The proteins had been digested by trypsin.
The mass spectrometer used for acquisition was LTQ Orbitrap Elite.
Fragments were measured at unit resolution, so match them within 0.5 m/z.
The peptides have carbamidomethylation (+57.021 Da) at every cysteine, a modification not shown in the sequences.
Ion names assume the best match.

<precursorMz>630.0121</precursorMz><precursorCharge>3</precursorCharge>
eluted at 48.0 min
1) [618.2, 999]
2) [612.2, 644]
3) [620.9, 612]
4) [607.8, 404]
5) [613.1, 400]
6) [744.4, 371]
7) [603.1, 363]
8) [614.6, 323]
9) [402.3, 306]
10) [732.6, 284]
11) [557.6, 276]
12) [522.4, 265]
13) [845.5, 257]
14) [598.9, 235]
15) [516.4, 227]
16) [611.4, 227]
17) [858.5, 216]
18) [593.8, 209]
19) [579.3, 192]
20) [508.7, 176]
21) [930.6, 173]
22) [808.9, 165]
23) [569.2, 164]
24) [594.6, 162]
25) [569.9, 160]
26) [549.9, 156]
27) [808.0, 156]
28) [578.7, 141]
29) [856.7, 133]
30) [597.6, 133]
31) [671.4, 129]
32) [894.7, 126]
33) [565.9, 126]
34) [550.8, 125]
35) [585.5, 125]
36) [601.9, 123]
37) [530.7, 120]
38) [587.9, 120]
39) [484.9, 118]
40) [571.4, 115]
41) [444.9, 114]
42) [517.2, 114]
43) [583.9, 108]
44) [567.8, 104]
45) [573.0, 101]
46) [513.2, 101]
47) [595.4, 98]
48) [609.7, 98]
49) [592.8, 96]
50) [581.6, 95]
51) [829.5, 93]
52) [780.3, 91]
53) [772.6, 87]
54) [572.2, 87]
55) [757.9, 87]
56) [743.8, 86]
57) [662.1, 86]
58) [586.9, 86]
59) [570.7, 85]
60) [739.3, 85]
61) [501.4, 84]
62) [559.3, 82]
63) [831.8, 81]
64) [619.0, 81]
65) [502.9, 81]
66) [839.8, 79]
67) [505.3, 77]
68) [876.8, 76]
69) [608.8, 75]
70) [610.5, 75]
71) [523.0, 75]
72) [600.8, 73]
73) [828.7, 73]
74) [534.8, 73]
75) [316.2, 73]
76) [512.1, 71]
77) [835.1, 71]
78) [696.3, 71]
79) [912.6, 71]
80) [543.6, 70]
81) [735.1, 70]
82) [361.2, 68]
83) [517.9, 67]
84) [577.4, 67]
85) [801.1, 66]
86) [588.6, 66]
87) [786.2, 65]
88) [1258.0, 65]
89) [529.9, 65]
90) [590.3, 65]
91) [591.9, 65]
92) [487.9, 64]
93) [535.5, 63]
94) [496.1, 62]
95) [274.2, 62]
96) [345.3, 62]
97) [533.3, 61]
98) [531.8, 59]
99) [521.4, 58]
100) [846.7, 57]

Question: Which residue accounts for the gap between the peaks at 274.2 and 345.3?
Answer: Gap of 71.1 observed, consistent with residue mass 71.0 for alanine (A).

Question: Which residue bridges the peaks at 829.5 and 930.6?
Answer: The peaks are 101.1 apart, matching threonine (T) with residue mass 101.0.

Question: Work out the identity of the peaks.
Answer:
y4: 402.3
y7: 732.6
b10 2+: 522.4
y8: 845.5
b9: 930.6
b16 2+: 808.0
y10 2+: 530.7
b8: 829.5
b15 2+: 772.6
b5: 501.4
y6 2+: 316.2
b9-H2O: 912.6
y2: 274.2
y3: 345.3
y8 M+1: 846.7

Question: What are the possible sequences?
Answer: SAVDKAQETLLTTQGAVR (almost certain)

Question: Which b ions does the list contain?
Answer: b5, b8, b9, b10, b15 and b16.